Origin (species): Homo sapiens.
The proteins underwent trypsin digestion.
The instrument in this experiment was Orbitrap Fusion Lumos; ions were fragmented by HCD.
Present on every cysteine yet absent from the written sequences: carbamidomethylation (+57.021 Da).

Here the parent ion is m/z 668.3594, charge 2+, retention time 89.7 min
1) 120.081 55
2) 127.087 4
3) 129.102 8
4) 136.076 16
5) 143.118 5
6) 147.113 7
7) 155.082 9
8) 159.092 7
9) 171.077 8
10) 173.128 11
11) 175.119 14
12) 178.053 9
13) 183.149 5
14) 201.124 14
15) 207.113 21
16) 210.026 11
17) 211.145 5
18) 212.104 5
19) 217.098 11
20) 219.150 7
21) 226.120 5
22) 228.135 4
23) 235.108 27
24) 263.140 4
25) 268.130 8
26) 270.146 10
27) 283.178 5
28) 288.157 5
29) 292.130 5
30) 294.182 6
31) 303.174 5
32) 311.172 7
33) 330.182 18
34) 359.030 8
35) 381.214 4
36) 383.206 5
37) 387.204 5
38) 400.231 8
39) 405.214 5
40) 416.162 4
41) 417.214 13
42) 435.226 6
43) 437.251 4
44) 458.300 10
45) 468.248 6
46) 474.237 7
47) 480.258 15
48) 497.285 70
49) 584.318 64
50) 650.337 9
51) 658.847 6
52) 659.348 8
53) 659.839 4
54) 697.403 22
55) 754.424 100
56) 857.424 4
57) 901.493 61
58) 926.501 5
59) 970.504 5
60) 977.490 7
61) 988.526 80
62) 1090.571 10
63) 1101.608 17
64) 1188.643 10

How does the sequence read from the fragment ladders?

Precursor m/z = 668.3594, charge = 2+, neutral mass = 1334.704 Da.

y series, read from the C-terminus, beginning at water plus a proton (19.018):
y1 175.119: +156.101 = R
y3 400.231: +225.112 = a mass that would fit P + Q
y4 497.285: +97.054 = P
y5 584.318: +87.033 = S
y6 697.403: +113.085 = L/I
y7 754.424: +57.021 = G
y8 901.493: +147.069 = F
y9 988.526: +87.033 = S
y10 1101.608: +113.082 = L/I
y11 1188.643: +87.035 = S
The gap from the last y ion to the whole peptide (MH+) is 147.07, which corresponds to F

The b ions, taken from the N-terminus, build up from a proton (1.007):
b2 235.108: +234.101 = a mass that would fit A + Y, or F + S, or H + P
b4 435.226: +200.118 = a mass that would fit L/I + S, or T + V

Putting the steps together: FSLSFGLSP[225.112]R. This is not a full sequence. Mass does not tell L from I, so L stands for either.

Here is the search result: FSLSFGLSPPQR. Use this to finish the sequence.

Gap 225.112 -> PQ (225.111)
Total: 1334.698 Da calculated, 1334.704 Da from the precursor.

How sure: firm, 99%
Identified fragments: 175.119 y1, 400.231 y3, 497.285 y4, 584.318 y5, 697.403 y6, 754.424 y7, 901.493 y8, 988.526 y9, 1101.608 y10, 1188.643 y11, 235.108 b2, 435.226 b4, 383.206 y3-NH3, 480.258 y4-NH3, 217.098 b2-H2O, 330.182 b3-H2O, 417.214 b4-H2O, 207.113 a2, 659.348 precursor-H2O^2, 173.128 int. SL-CO, 201.124 int. SL, 226.120 int. PQ, 270.146 int. SLS-H2O, 288.157 int. SLS, 292.130 int. SFG, 405.214 int. LSFG, 120.081 imm(F)